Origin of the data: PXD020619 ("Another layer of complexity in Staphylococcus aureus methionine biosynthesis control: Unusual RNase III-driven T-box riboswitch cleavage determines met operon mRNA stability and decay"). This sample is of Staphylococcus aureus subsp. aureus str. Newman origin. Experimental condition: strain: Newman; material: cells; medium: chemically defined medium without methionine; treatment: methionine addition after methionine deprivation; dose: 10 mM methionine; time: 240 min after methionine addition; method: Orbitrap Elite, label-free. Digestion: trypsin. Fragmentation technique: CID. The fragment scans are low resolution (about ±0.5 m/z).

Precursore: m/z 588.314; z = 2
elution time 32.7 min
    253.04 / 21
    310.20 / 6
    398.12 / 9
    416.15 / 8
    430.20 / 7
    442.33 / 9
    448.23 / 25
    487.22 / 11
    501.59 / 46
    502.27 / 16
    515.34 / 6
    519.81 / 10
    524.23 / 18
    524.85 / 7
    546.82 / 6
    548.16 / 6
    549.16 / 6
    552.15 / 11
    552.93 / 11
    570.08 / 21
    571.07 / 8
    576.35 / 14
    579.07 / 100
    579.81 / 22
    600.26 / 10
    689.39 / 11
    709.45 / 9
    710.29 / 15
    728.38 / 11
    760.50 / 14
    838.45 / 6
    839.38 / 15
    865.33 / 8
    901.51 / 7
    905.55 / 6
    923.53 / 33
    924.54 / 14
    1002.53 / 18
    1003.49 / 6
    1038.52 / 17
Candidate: HDYALKPFGK 0.99
Modifications: none
Explained intensity: 56%
Backbone bonds with an ion: 7 of 9
From protein: Phosphopentomutase (deoB, A6QDC3)
Residues: 213-222
Species: Staphylococcus aureus
Measured neutral mass: 1174.613 Da
Ions assigned:
m/z 579.07: parent-H2O++
m/z 923.53: y8
m/z 448.23: y4
m/z 253.04: b2
m/z 1038.52: y9
m/z 710.29: b6-H2O
m/z 576.35: y5
m/z 760.50: y7
m/z 924.54: y8 iso1
m/z 487.22: b4
m/z 689.39: y6
m/z 728.38: b6
m/z 600.26: b5
m/z 519.81: y9++
m/z 398.12: b3-H2O
m/z 416.15: b3
m/z 430.20: y4-H2O
m/z 515.34: b9++
m/z 905.55: y8-H2O